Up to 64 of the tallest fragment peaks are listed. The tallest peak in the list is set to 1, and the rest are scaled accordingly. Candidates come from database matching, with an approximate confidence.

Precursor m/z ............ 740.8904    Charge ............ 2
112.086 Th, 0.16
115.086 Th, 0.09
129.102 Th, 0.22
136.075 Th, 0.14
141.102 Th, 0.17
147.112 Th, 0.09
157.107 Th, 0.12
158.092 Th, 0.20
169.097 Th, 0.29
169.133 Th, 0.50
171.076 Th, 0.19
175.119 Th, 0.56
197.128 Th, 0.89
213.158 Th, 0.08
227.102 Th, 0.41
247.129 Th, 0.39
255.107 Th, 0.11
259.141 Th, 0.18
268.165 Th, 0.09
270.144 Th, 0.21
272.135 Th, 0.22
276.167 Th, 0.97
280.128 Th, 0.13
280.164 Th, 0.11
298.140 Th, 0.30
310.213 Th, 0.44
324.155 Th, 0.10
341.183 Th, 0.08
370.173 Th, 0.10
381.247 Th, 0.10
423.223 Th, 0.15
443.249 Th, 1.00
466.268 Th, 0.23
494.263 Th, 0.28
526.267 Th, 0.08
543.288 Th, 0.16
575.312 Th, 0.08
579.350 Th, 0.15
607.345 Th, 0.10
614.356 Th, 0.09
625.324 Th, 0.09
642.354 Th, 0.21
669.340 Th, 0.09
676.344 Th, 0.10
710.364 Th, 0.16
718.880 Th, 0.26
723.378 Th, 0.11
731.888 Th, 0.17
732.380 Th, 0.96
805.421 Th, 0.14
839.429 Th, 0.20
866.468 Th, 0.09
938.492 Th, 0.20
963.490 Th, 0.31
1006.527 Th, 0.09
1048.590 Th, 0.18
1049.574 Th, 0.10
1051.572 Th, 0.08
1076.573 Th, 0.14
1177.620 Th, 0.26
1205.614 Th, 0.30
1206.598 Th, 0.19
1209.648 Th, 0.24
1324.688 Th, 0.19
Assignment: RDGTIVYTGLETR - 99%
PTMs: none
Molecular formula: C63H105N19O22
Mass error: -1.3 ppm
Intensity explained: 44%
Cleavages seen: 11 of 12
Stretches of unproven order: G3-T4
Peaks accounted for: 112.086: Imm-R-NH3, 136.075: Imm-Y, 157.107: y1-H2O, 158.092: y1-NH3, 175.119: y1, 255.107: b2-NH3, 259.141: y2-NH3, 272.135: b2, 276.167: y2, 526.267: b5-NH3, 543.288: b5, 575.312: y5, 625.324: b6-NH3, 642.354: b6, 731.888: precursor-H2O++, 732.380: precursor-NH3++, 805.421: b7, 839.429: y7, 938.492: y8, 963.490: b9, 1051.572: y9, 1076.573: b10, 1177.620: a11, 1205.614: b11, 1209.648: y11, 1324.688: y12

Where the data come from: Sample conditions: run type: standard. Fragmentation | HCD. No biological sample was used; the peptides were synthesised.